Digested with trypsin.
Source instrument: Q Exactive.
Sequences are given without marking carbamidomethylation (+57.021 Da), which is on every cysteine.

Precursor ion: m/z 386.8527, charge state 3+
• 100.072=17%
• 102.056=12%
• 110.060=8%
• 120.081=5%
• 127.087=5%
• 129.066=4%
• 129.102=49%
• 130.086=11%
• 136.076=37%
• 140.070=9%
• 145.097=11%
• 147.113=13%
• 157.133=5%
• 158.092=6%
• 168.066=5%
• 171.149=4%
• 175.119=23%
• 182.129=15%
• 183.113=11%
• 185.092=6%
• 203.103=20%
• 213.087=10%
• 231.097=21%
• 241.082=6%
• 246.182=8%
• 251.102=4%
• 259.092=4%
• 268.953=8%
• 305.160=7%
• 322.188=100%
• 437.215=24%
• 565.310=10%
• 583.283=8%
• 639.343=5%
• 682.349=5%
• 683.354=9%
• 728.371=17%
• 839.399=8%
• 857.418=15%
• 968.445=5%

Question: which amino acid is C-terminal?
Arginine (R).

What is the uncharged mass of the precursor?
Take the m/z, subtract 1.00728, multiply what remains by 3, and you get 1157.536 Da.

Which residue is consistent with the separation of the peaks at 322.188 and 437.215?
Taking the difference yields 115.027, in agreement with aspartate (D), residue mass 115.027.

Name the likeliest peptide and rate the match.
ATEEYKDFR
P(correct): 0.99
Competing matches: none found

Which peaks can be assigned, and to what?
102.056 -> imm E; 120.081 -> imm F; 136.076 -> imm Y; 145.097 -> a2; 158.092 -> y1-17; 175.119 -> y1; 203.103 -> internal TE-28; 213.087 -> internal TE-18; 231.097 -> internal TE; 241.082 -> internal EE-18; 259.092 -> internal EE; 305.160 -> y2-17; 322.188 -> y2; 437.215 -> y3; 565.310 -> y4; 728.371 -> y5; 839.399 -> y6-18; 857.418 -> y6; 968.445 -> y7-18

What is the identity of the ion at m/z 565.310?
The peak at m/z 565.310 belongs to y4, i.e. the last 4 residues (KDFR), charge 1+.

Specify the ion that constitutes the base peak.
You are looking at y2 at m/z 322.188, which corresponds to the last 2 residues (FR), charge 1+.

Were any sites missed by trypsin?
No cut occurred after K6, so the count is 1.

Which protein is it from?
phosphoserine phosphatase (FUT82_00625, A0A0B7GUH7, Treponema phagedenis), residues 160 to 168.